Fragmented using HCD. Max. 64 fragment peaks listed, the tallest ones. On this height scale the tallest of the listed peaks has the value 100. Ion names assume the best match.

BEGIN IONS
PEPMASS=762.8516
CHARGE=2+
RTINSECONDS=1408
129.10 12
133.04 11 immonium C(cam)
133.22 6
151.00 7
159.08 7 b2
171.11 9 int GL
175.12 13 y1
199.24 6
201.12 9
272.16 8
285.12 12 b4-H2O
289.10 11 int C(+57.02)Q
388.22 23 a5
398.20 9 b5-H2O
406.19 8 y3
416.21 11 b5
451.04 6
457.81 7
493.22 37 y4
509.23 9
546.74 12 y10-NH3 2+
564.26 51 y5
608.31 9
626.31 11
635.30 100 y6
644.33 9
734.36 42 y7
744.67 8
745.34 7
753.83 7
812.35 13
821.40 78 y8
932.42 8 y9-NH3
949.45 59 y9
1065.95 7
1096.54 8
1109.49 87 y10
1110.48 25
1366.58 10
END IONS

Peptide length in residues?
The peptide is 15 residues long.

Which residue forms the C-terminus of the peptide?
R = arginine.

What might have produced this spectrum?
ASSGLC(+57.02)QSVAASC(+57.02)AR, 99%